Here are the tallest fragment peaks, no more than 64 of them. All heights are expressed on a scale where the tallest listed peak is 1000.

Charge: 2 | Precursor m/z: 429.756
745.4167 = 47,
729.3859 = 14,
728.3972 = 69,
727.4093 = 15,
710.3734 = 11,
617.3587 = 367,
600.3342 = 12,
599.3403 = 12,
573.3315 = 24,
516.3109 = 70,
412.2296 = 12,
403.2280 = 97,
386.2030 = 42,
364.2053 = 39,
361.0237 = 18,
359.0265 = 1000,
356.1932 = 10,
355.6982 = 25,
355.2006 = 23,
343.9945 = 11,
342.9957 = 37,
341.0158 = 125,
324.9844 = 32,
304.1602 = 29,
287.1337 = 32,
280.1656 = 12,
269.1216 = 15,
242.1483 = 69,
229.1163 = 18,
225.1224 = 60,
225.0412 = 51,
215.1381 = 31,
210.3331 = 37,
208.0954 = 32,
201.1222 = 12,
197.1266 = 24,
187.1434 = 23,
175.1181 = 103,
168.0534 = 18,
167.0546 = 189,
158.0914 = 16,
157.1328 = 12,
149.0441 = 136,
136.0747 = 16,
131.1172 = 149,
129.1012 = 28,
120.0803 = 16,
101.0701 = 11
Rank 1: LQTIVER [moderate, 80%] or LQTLVER [very low, 20%]
Observed mass: 857.497 Da
Interpreted peaks for the leading candidate:
- imm Q, 101.0701
- y1-17, 158.0914
- y1, 175.1181
- b2-17, 225.1224
- b2, 242.1483
- y2-17, 287.1337
- y2, 304.1602
- y6-18^2, 364.2053
- y3-17, 386.2030
- y3, 403.2280
- y4, 516.3109
- y5-17, 600.3342
- y5, 617.3587
- y6-18, 727.4093
- y6-17, 728.3972
- y6, 745.4167

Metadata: Peptides were produced with trypsin as the protease. What were the spectra measured on? Q Exactive HF-X.